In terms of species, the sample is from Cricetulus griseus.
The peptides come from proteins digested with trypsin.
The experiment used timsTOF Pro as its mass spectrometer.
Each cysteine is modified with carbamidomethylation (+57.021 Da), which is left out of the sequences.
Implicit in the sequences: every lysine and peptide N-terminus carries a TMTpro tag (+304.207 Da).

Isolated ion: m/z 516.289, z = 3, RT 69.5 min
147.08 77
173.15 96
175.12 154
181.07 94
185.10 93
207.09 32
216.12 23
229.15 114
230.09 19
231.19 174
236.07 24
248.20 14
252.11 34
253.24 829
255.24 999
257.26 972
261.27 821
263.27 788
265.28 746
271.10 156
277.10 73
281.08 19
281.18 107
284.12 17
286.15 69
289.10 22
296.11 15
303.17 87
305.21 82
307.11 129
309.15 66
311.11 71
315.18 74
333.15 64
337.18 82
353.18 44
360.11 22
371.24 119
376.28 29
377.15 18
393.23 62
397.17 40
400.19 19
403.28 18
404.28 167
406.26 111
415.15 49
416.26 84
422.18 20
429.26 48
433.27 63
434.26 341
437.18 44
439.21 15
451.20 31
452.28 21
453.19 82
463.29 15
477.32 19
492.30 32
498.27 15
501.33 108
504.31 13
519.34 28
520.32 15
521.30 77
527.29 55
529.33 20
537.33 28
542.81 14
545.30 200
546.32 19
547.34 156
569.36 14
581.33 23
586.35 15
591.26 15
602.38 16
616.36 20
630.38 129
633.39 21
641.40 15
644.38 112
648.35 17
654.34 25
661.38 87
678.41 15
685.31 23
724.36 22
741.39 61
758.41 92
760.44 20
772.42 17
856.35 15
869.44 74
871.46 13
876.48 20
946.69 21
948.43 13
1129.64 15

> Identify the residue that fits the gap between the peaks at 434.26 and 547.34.
That is a gap of 113.08, so it matches leucine or isoleucine (L/I) (residue mass 113.08).

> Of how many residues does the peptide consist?
It contains 10 residues.

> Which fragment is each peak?
ion	m/z
y1	175.12
y2	303.17
y3	416.26
y4	545.30
y5	644.38
y6	758.41
b1	434.26
b2	547.34
b3	661.38
y2-NH3	286.15
y4-H2O	527.29
y6-NH3	741.39
y7-NH3	869.44
b2-H2O	529.33
b4-NH3	772.42
a1	406.26
a2	519.34
a3	633.39
tag ion	305.21

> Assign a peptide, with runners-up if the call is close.
EINQNVEIQR
How sure: 99%